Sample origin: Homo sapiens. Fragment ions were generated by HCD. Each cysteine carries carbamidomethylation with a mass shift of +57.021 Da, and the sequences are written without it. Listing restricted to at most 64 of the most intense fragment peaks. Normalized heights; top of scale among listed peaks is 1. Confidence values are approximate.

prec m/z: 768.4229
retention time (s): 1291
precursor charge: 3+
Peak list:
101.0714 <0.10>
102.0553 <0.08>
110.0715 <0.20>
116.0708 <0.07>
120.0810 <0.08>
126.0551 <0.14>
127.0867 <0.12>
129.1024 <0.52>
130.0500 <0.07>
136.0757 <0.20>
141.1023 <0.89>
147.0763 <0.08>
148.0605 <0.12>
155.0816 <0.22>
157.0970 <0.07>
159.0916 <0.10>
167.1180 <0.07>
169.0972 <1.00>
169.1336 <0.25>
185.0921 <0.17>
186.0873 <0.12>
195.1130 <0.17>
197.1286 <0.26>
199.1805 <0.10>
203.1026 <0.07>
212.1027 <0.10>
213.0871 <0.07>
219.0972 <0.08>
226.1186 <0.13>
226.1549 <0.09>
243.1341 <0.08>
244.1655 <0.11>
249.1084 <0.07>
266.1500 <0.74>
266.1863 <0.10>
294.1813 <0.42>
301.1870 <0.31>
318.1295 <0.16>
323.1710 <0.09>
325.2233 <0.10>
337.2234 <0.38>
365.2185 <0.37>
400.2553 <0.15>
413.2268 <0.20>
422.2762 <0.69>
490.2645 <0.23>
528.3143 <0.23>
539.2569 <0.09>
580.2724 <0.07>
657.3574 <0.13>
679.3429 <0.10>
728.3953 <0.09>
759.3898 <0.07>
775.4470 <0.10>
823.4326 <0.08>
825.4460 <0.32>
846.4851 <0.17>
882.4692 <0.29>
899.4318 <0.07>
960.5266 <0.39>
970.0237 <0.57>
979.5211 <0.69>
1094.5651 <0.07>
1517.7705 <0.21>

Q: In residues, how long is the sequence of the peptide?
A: Its length is 26 residues.

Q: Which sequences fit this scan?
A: APPVPPVKPGAGAANPGPAEGAVGPK
ID confidence: very strong

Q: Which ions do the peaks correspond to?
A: {"102.06": "immonium E", "127.09": "internal PG-CO", "129.10": "y1-H2O", "141.10": "a2", "155.08": "internal PG", "157.10": "internal VG", "167.12": "internal PP-CO", "169.10": "b2", "169.13": "internal PV-CO", "186.09": "internal AN", "195.11": "internal PP", "197.13": "internal PV", "212.10": "internal NP", "226.12": "internal PGA", "226.15": "y2-H2O", "244.17": "y2", "266.15": "b3", "294.18": "internal PPV", "301.19": "y3", "323.17": "internal PGPA", "325.22": "internal PVK", "337.22": "a4", "365.22": "b4", "400.26": "y4", "413.23": "y9 2+", "422.28": "internal PPVK", "490.26": "y11 2+", "528.31": "y6", "657.36": "y7", "728.40": "y8", "759.39": "y18 2+", "823.43": "y19 2+", "825.45": "y9", "882.47": "y10", "970.02": "y22 2+", "979.52": "y11", "1517.77": "y18"}

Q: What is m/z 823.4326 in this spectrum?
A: The ion y19 2+ gives the peak at m/z 823.4326; it corresponds to the last 19 residues (KPGAGAANPGPAEGAVGPK), charge 2+.

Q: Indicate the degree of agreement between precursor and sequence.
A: m/z (calc) = 768.4217; error = +1.5 ppm.

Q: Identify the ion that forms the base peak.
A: m/z 169.0972 is identified as b2, representing the first 2 residues (AP), charge 1+.

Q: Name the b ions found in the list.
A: b2, b3 and b4.